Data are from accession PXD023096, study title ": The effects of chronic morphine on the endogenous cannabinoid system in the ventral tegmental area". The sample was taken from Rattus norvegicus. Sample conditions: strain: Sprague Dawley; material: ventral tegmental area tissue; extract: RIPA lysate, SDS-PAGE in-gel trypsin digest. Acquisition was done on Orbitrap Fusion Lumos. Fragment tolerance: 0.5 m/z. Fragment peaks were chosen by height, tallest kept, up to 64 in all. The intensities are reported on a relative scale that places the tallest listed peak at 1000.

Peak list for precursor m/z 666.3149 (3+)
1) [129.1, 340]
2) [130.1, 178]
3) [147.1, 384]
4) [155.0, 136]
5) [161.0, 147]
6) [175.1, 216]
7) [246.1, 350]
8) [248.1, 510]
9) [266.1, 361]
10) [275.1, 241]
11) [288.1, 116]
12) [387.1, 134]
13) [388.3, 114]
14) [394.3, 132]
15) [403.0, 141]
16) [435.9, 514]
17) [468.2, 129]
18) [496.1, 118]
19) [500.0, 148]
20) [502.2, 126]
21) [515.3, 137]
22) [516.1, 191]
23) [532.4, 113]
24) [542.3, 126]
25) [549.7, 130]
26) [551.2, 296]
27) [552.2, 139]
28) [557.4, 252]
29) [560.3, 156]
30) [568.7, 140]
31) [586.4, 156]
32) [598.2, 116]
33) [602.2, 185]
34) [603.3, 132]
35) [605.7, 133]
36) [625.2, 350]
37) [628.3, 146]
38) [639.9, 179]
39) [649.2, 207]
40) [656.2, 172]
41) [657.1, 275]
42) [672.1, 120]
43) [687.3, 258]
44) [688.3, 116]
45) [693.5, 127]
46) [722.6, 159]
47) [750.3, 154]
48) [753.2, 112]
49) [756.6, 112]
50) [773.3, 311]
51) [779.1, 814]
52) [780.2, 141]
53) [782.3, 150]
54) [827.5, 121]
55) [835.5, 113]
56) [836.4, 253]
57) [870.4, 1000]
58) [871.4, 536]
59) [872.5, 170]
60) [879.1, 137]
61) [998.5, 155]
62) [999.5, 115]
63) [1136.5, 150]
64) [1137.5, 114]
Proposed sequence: CGS[+79.9663]LGNIHHKPGGGQVEVK (0.99)
Modifications: phosphorylation on S3 | Calculated mass: 1995.9350 Da | Error: -6.1 ppm | Source protein: Microtubule-associated protein tau (Mapt, P19332) | Protein's organism: Rattus norvegicus | Stretches of unproven order: C1-G2, I7-H9, G12-E17
Matched peaks:
147.1	y1
246.1	y2
773.3	y8
870.4	y9
435.9	y9++
998.5	y10
693.5	y13++
750.3	y14++
779.1	y15++
835.5	y16++
161.0	b2
129.1	y1-H2O
515.3	b10-H3PO4++
649.2	b14-H3PO4++
753.2	b15-H2O++
827.5	b17-H3PO4++
500.0	y10++ or b9++
871.4	y9 M+1
999.5	y10 M+1